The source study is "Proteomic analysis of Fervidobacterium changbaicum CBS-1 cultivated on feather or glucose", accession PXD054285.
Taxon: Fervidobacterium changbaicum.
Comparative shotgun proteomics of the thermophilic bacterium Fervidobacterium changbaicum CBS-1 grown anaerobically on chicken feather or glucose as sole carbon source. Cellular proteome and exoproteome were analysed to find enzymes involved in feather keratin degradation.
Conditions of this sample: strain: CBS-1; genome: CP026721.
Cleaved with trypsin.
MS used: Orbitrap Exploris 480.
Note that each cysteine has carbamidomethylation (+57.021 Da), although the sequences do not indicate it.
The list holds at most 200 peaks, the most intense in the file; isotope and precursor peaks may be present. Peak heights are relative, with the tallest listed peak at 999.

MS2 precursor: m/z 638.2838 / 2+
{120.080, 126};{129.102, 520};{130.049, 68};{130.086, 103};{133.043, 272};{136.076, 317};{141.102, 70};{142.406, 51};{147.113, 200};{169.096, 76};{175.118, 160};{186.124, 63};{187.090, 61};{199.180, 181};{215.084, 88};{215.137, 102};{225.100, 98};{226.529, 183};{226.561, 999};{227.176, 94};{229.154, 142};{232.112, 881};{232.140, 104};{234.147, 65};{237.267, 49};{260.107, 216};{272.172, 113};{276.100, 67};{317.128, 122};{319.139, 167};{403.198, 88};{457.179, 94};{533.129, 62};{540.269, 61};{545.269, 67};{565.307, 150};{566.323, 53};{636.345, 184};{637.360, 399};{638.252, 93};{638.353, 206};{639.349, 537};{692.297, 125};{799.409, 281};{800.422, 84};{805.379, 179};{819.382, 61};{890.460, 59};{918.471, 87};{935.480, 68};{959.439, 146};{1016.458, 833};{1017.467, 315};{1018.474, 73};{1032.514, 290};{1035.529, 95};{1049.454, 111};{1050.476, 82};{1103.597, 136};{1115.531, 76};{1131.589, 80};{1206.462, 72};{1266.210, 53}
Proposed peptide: CVGCYAGLYGR, confident
Molecular formula: C54H82N16O16S2; Mass error: -0.4 ppm; Intensity explained: 37%; Protein match: Radical SAM protein (CBS1_00705, A0ABX5QPT7); Species: Fervidobacterium changbaicum; Precursor neutral mass: 1274.553 Da; Cleavage: one end was not made by the enzyme; Order not shown by the fragments: G7-Y9
Explained peaks: a1 133.043, imm Y 136.076, y1 175.118, a2 232.112, y2 232.140, b2 260.107, b3 317.128, y5 565.307, y6 636.345, y7 799.409, y8 959.439, y9 1016.458, y9 13C 1017.467, y9 13C2 1018.474, y10 1115.531